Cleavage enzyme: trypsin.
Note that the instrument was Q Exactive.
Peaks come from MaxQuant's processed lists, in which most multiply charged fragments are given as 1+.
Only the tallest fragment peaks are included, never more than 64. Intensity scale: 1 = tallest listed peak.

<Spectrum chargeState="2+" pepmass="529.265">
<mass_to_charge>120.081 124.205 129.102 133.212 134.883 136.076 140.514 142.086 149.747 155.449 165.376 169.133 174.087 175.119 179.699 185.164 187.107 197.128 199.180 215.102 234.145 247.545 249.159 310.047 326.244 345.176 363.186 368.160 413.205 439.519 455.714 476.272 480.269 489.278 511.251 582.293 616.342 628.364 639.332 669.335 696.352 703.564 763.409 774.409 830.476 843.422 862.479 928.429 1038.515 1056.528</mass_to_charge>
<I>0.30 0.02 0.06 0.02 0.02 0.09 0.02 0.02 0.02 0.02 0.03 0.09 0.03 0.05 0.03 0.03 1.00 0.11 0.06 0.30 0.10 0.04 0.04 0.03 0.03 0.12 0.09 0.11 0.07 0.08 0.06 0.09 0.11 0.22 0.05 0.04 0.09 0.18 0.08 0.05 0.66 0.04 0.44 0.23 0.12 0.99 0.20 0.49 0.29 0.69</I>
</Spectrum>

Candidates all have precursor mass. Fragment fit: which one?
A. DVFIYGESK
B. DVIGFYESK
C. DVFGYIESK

The answer is C. How many b and y ions does each candidate match? 5 for A, 4 for B and 7 for C.

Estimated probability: 0.99
Peak identities: 187.107 = a2; 843.422 = y7; 696.352 = y6; 215.102 = b2; 120.081 = immonium F; 345.176 = y3-H2O; 368.160 = internal FGY; 234.145 = y2; 136.076 = immonium Y; 476.272 = y4; 363.186 = y3; 639.332 = y5; 413.205 = y7-H2O++; 129.102 = y1-H2O